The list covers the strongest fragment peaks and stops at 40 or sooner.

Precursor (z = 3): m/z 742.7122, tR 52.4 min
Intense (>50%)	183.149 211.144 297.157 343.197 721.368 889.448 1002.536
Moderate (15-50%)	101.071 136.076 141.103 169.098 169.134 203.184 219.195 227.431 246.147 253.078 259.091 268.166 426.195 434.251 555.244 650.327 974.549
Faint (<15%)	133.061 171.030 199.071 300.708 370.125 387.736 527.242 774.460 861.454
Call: (itraq8)-ESQ(deam)APALPAQEEMPVPLGG
Confidence in the match: fairly high
Next best: n/a
Modified residues: an iTRAQ 8-plex tag on the N-terminus and deamidation on Q3
Calculated monoisotopic mass: 2225.1193 Da
Precursor mass error: -2.0 ppm
Bonds covered: 8 of 18
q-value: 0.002
Organism: Capra hircus
Observed mass: 2225.115 Da
Order not shown by the fragments: S2-Q3, P5-A6, P8-V15
Fragment annotation: 101.071 [imm Q], 133.061 [y2], 246.147 [y3], 268.166 [internal PLG], 297.157 [internal PAQ], 343.197 [y4], 426.195 [internal PAQE], 434.251 [b1], 650.327 [b3], 721.368 [b4], 861.454 [a6], 889.448 [b6], 974.549 [a7], 1002.536 [b7]

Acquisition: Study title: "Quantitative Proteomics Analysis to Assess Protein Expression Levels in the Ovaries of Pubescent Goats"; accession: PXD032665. The origin of the sample is Capra hircus. Experimental condition: strain: Anhui white goat; material: ovary; itraq mix: prepubertal and pubertal ovaries. Proteins were proteolysed with trypsin. MS/MS acquired on Q Exactive HF.